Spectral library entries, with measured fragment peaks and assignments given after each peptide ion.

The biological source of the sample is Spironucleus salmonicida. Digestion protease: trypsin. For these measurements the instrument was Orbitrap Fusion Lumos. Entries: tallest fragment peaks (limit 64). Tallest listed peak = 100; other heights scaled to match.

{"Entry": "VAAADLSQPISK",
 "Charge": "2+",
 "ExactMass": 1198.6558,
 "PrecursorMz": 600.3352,
 "mzs": [122.081, 129.102, 143.081, 143.117, 171.112, 234.144, 242.149, 246.155, 251.149, 333.121, 339.165, 444.280, 492.289, 538.259, 555.312, 575.328, 593.339, 659.371, 772.455, 887.481, 958.516, 971.007, 971.108, 1029.552, 1100.598, 1149.528],
 "intensities": [15, 10, 9, 12, 46, 16, 28, 14, 13, 12, 14, 98, 16, 14, 20, 26, 27, 80, 73, 100, 68, 23, 18, 82, 24, 19],
 "label": ["", "y1-H2O", "internal AA", "a2", "b2", "y2", "b3", "", "", "", "", "y4", "", "", "y5-NH3", "", "", "y6", "y7", "y8", "y9", "", "", "y10", "y11", ""]}
Estimated confidence: near certain

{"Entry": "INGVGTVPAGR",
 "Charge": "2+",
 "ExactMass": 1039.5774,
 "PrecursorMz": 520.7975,
 "mzs": [129.102, 147.113, 149.045, 167.055, 169.097, 172.071, 175.119, 183.113, 187.108, 199.107, 211.108, 215.103, 227.103, 228.134, 243.146, 267.145, 271.140, 285.156, 299.062, 301.058, 338.219, 339.202, 340.202, 356.229, 360.224, 383.204, 394.172, 396.222, 400.230, 414.235, 416.038, 470.272, 471.254, 488.283, 493.239, 499.298, 511.789, 582.289, 600.346, 601.367, 639.357, 657.367, 681.357, 712.398, 730.410, 756.435, 795.445, 813.458, 827.462, 892.464, 910.477, 927.499, 938.473, 966.817],
 "intensities": [3, 2, 2, 4, 4, 5, 2, 5, 4, 4, 4, 4, 6, 12, 3, 5, 5, 20, 13, 7, 5, 14, 3, 3, 2, 10, 3, 3, 35, 36, 3, 2, 2, 4, 1, 10, 3, 3, 12, 12, 6, 100, 3, 2, 11, 10, 2, 37, 14, 4, 3, 8, 2, 1],
 "label": ["", "", "", "", "internal PA", "internal NG", "y1", "", "", "", "b2-NH3", "", "", "b2", "", "b3-H2O", "internal NGV", "b3", "", "", "", "", "", "", "", "y4-NH3", "", "", "y4", "", "", "", "", "", "", "y5", "precursor-H2O²⁺", "", "y6", "", "y7-H2O", "y7", "", "", "", "y8", "y9-H2O", "y9", "", "", "y10-NH3", "y10", "", ""]}
Estimated confidence: near certain

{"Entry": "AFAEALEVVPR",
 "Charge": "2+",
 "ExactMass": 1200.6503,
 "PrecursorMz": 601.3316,
 "mzs": [120.077, 120.081, 147.112, 175.071, 191.117, 201.123, 219.112, 233.164, 260.196, 332.123, 361.243, 470.307, 495.943, 495.976, 609.326, 712.434, 718.362, 719.364, 734.384, 735.385, 736.386, 783.468, 848.472, 849.470, 850.470, 912.512, 971.890, 972.000, 972.097, 983.544, 995.532, 996.542],
 "intensities": [7, 100, 7, 14, 20, 19, 16, 17, 11, 64, 13, 39, 11, 10, 11, 31, 38, 39, 16, 53, 84, 58, 16, 50, 54, 37, 13, 15, 27, 60, 14, 19],
 "label": ["", "imm. F", "", "", "a2", "", "b2", "", "", "", "", "y4", "", "", "", "y6", "", "", "", "", "", "y7", "", "", "", "y8", "", "", "", "y9", "", ""]}
Estimated confidence: near certain